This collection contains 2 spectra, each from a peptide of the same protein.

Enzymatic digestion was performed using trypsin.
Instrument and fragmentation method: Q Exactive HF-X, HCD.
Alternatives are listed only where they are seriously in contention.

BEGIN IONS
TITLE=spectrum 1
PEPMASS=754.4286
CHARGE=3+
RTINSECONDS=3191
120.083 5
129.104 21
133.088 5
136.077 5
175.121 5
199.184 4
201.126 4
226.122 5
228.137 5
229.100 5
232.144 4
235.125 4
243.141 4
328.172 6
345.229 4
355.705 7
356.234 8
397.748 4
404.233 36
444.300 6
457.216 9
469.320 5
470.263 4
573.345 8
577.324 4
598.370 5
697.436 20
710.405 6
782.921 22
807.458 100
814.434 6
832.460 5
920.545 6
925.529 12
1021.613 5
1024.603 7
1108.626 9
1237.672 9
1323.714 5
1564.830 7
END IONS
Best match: KNLIEVPMVESTIPHEVIGR (prob. 99%)
Labelled peaks:
| m/z | ion |
|---|---|
| 175.121 | y1 |
| 232.144 | y2 |
| 345.229 | y3 |
| 444.300 | y4 |
| 573.345 | y5 |
| 710.405 | y6 |
| 355.705 | y6^2+ |
| 807.458 | y7 |
| 404.233 | y7^2+ |
| 920.545 | y8 |
| 1108.626 | y10 |
| 1237.672 | y11 |
| 1564.830 | y14 |
| 782.921 | y14^2+ |
| 832.460 | y15^2+ |
| 356.234 | b3 |
| 469.320 | b4 |
| 598.370 | b5 |
| 697.436 | b6 |
| 397.748 | b7^2+ |
| 925.529 | b8 |
| 1024.603 | b9 |
| 577.324 | b10^2+ |
| 226.122 | b2-17 |
| 1323.714 | b12-18 |
| 228.137 | int NL |
| 235.125 | int PH |
| 328.172 | int VPM |
| 457.216 | int EVPM |

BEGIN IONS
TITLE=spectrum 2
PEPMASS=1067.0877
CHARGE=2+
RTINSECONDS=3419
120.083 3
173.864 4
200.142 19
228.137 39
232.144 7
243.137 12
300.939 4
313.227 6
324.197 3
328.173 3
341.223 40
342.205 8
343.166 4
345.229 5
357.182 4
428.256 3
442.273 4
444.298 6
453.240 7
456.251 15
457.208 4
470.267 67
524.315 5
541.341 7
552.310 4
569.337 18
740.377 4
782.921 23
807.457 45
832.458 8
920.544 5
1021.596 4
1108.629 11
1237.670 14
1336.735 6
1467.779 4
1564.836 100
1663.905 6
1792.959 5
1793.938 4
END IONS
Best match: NLIEVPMVESTIPHEVIGR (prob. 99%)
Labelled peaks:
| m/z | ion |
|---|---|
| 232.144 | y2 |
| 345.229 | y3 |
| 444.298 | y4 |
| 807.457 | y7 |
| 920.544 | y8 |
| 1021.596 | y9 |
| 1108.629 | y10 |
| 1237.670 | y11 |
| 1336.735 | y12 |
| 1467.779 | y13 |
| 1564.836 | y14 |
| 782.921 | y14^2+ |
| 1663.905 | y15 |
| 832.458 | y15^2+ |
| 1792.959 | y16 |
| 228.137 | b2 |
| 341.223 | b3 |
| 470.267 | b4 |
| 569.337 | b5 |
| 324.197 | b3-17 |
| 453.240 | b4-17 |
| 552.310 | b5-17 |
| 200.142 | a2 |
| 313.227 | a3 |
| 442.273 | a4 |
| 541.341 | a5 |
| 243.137 | int IE |
| 328.173 | int VPM |
| 342.205 | int IEV |

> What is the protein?
Small ribosomal subunit protein uS5 (rpsE, A0AAW9JV27, Carnobacterium maltaromaticum).

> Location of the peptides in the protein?
KNLIEVPMVESTIPHEVIGR (69-88), NLIEVPMVESTIPHEVIGR (70-88).

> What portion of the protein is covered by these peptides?
Together they cover 20 out of 166 residues (12%).